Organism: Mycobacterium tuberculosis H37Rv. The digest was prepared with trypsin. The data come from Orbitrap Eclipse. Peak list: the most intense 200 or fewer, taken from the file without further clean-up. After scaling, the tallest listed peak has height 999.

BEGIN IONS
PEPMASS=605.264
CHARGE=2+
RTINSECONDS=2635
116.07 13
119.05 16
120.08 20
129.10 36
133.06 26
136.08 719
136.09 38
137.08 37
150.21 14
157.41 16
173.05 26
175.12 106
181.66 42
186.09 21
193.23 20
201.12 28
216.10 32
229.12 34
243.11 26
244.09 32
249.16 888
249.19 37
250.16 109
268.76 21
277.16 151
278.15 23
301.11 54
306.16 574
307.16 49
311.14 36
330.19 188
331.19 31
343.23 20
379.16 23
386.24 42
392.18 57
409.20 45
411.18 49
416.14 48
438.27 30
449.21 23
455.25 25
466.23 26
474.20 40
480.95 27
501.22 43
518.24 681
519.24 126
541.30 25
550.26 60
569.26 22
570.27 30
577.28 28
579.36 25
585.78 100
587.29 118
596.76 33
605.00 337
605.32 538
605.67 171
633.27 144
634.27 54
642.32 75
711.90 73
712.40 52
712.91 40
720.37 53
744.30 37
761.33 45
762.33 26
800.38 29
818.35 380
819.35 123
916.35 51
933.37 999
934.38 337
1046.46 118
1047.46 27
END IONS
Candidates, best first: {"YLDGQDPDMR": "99%"}
Modifications: none | Monoisotopic mass: 1208.5132 Da | Intensity explained: 69% | Protein: Penicillin-binding protein 1A (ponA1, P71707) | Order not shown by the fragments: P7-D8
Peaks accounted for: [(136.08, "imm. Y"), (137.08, "imm. Y iso1"), (173.05, "int. DG"), (175.12, "y1"), (186.09, "int. GQ"), (201.12, "int. LD-CO"), (216.10, "int. QD-CO"), (229.12, "int. LD"), (244.09, "int. QD"), (249.16, "a2"), (250.16, "a2 iso1"), (277.16, "b2"), (301.11, "int. DGQ"), (306.16, "y2"), (307.16, "y2 iso1"), (392.18, "b3"), (416.14, "int. DGQD"), (449.21, "b4"), (501.22, "y4-NH3"), (518.24, "y4"), (519.24, "y4 iso1"), (633.27, "y5"), (634.27, "y5 iso1"), (744.30, "y6-NH3"), (761.33, "y6"), (762.33, "y6 iso1"), (818.35, "y7"), (819.35, "y7 iso1"), (916.35, "y8-NH3"), (933.37, "y8"), (934.38, "y8 iso1"), (1046.46, "y9"), (1047.46, "y9 iso1")]